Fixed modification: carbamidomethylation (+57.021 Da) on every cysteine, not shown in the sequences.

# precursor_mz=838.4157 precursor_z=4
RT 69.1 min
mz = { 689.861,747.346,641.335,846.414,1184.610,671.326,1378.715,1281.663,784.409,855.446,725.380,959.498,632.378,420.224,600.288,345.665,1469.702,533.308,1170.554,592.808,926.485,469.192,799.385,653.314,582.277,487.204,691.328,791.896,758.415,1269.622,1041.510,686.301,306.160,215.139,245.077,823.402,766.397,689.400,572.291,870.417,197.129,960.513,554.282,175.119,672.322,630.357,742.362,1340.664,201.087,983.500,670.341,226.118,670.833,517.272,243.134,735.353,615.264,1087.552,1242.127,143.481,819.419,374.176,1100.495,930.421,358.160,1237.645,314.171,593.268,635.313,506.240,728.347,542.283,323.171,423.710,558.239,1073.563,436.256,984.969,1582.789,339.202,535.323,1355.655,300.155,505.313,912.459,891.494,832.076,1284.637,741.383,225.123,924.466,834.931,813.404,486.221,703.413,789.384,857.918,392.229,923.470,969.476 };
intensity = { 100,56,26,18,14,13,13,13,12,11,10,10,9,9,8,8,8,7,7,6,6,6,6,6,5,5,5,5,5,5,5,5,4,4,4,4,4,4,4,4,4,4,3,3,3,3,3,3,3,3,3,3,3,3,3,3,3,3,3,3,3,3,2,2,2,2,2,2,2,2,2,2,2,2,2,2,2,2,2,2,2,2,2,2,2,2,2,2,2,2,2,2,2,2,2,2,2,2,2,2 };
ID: ELEDIALAADEVAELMTSAPPPQLVGPSAEMR, probability 0.99
Precursor error: -2.5 ppm | Matched intensity: 78% | Backbone bonds with an ion: 27 of 31 | Source protein: Condensin complex subunit dpy-26 (dpy-26, G5EGE9) | Residues: 710-741 | Precursor neutral mass: 3349.634 Da
Ions assigned:
- 175.119: y1
- 201.087: AE internal
- 215.139: a2
- 225.123: b2-H2O
- 226.118: PQ internal
- 243.134: b2
- 245.077: ED internal
- 300.155: DIA internal
- 306.160: y2
- 314.171: AEL internal
- 323.171: PPQ internal
- 339.202: PQL internal
- 345.665: y6 2+
- 358.160: LED internal
- 374.176: y7 2+
- 420.224: PPPQ internal
- 423.710: y8 2+
- 436.256: PPQL internal
- 469.192: b4-H2O
- 487.204: b4
- 506.240: y4
- 533.308: PPPQL internal
- 535.323: PPQLV internal
- 572.291: a5
- 582.277: b5-H2O
- 592.808: y11 2+
- 593.268: y5
- 600.288: b5
- 632.378: PPPQLV internal
- 641.335: y12 2+
- 653.314: b6-H2O
- 671.326: b6
- 689.861: y13 2+
- 725.380: y14 2+
- 747.346: y7
- 766.397: b7-H2O
- 784.409: b7
- 819.419: y16 2+
- 846.414: y8
- 855.446: b8
- 926.485: b9
- 959.498: y9
- 1041.510: b10
- 1087.552: y10
- 1170.554: b11
- 1184.610: y11
- 1269.622: b12
- 1281.663: y12
- 1340.664: b13
- 1378.715: y13
- 1469.702: b14
- 1582.789: b15

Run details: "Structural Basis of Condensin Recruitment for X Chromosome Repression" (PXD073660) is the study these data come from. Sample organism: Caenorhabditis elegans. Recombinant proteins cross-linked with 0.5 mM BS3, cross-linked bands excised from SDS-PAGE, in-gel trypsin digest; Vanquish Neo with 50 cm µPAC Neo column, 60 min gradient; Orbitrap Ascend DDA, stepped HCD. Conditions of this sample: treatment: BS3 cross-linking; dose: 0.5 mM BS3; extract: in-gel trypsin digest of cross-linked bands. Digestion: trypsin. Tandem mass spectra were obtained on Orbitrap Ascend.